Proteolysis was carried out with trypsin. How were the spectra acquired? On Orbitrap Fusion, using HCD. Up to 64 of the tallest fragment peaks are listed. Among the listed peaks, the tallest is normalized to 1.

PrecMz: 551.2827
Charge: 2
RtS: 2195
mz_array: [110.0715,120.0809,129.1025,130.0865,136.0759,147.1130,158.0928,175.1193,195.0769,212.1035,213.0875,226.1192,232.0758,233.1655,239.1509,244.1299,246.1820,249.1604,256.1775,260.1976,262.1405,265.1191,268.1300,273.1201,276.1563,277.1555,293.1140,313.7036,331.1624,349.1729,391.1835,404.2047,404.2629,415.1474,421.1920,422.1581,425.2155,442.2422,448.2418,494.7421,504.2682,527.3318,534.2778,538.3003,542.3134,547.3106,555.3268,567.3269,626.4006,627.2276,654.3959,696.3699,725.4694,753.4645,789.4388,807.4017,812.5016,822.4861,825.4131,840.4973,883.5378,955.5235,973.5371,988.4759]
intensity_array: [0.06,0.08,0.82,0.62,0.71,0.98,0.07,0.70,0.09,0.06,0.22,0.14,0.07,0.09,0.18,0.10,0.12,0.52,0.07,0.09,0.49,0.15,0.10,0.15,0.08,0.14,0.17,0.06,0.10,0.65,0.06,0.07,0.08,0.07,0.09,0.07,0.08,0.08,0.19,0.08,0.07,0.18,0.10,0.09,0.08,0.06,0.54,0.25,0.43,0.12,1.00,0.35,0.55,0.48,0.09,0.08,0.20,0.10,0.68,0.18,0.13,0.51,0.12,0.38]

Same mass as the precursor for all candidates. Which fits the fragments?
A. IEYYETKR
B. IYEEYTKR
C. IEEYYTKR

Candidate B, IYEEYTKR.

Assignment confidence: near certain
Peak labels: {"y1": 175.1193, "y3": 404.2629, "y4": 567.3269, "y5": 696.3699, "y6": 825.4131, "y7": 988.4759, "y7²⁺": 494.7421, "b2": 277.1555, "y1-NH3": 158.0928, "y6-H2O": 807.4017, "y6-H2O²⁺": 404.2047, "a2": 249.1604, "int YEE": 422.1581, "immonium Y": 136.0759}
Probably co-isolated: VREGIVVSDK, 2+, precursor 551.32. Ions: y1 147.1130, b2 256.1775, y2 262.1405, y3 349.1729, b4 442.2422, y4 448.2418, y5 547.3106, b5 555.3268, b6 654.3959, b7 753.4645, b8 840.4973, b9 955.5235